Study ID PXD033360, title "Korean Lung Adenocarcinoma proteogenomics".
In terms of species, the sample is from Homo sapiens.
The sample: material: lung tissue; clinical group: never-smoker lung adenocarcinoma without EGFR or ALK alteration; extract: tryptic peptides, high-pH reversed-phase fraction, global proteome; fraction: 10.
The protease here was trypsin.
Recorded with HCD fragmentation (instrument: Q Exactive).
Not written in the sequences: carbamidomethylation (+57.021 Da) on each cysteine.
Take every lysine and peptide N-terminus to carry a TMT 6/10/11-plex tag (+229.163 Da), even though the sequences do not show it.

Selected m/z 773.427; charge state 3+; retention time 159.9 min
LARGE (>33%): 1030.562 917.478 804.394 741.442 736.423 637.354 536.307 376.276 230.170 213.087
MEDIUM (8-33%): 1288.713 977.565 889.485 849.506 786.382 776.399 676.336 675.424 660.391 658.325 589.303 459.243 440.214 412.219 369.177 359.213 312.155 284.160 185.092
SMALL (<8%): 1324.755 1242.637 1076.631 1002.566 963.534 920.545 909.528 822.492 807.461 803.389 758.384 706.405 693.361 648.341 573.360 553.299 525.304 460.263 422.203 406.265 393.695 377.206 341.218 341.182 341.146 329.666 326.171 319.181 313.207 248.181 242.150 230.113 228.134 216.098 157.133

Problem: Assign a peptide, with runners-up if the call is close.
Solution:
- ETESQLLPDVGAIVTCK [secure, 99%]

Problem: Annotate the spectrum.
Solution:
- internal PD-CO, 185.092
- internal PD, 213.087
- internal SQ, 216.098
- internal VGA, 228.134
- tag ion, 230.170
- internal QL, 242.150
- internal PDV, 312.155
- y3++, 319.181
- internal LPD, 326.171
- internal VGAI, 341.218
- b1, 359.213
- internal PDVG, 369.177
- y1, 376.276
- internal PDVGA, 440.214
- b2, 460.263
- y2, 536.307
- internal PDVGAI, 553.299
- b3, 589.303
- y3, 637.354
- a4, 648.341
- b4-H2O, 658.325
- b4, 676.336
- y4, 736.423
- a5, 776.399
- b5-H2O, 786.382
- b5, 804.394
- y5, 849.506
- a6, 889.485
- b6, 917.478
- y6, 920.545
- y7, 977.565
- a7, 1002.566
- b7, 1030.562
- y8, 1076.631
- b9, 1242.637
- y10, 1288.713

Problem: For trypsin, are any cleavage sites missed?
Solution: No missed sites.